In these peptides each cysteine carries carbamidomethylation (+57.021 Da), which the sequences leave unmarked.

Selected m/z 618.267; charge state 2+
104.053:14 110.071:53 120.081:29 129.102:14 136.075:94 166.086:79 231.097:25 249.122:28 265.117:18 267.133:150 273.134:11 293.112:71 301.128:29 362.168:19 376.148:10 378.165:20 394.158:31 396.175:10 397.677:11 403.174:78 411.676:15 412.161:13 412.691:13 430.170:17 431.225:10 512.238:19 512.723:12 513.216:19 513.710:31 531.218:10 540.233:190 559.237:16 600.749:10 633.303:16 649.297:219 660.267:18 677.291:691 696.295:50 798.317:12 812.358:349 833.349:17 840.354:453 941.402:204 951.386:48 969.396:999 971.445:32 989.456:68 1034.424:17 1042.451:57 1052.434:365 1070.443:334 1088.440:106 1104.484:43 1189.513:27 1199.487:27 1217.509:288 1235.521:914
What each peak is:
- y1 +F, 166.09
- y2 +T, 267.13
- y3 +E, 396.18
- y4 +Y, 559.24
- y5 +H, 696.30
- y6 +H, 833.35
- y7 +R, 989.46
- y8 +D, 1104.48
- b3 +MDR, 403.17
- b4 +H, 540.23
- b5 +H, 677.29
- b6 +Y, 840.35
- b7 +E, 969.40
- b8 +T, 1070.44
- y2-H2O, 249.12
- y3-H2O, 378.17
- y7-H2O, 971.45
- b5-NH3, 660.27
- b6-H2O²⁺, 411.68
- b7-H2O, 951.39
- b8-H2O, 1052.43
- a4, 512.24
- a5, 649.30
- a6, 812.36
- a7, 941.40
- a8, 1042.45
- prec, 1235.52
- internal ET, 231.10
- internal YE-CO, 265.12
- internal HY-CO, 273.13
- internal YE, 293.11
- internal HY, 301.13
- internal YET-H2O, 376.15
- internal YET, 394.16
- internal HYE-H2O, 412.16
- internal HYE, 430.17
- internal RHH, 431.23
- internal HYET, 531.22
- imm M, 104.05
- imm H, 110.07
- imm F, 120.08
- imm Y, 136.08
ID: MDRHHYETF
Match confidence: 99%
Mods: none | Calculated monoisotopic mass: 1234.5189 Da | Matched intensity: 90% | Backbone bonds with an ion: 8 of 8 | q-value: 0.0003 | Protein: Extracellular serine/threonine protein kinase FAM20C (FAM20C, Q8IXL6) | Order taken from the database: none

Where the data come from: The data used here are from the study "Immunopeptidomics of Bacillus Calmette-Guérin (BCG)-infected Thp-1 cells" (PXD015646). Recorded for this sample: organism: Homo sapiens infected with Mycobacterium bovis BCG; strain: THP-1; material: macrophage-like cells (PMA-differentiated); treatment: infection with BCG-GFP; extract: HLA class I-bound peptides (W6/32 immunoprecipitation); fraction: pooled odd HPLC fractions. Protease: none. Recorded on Orbitrap Fusion Lumos.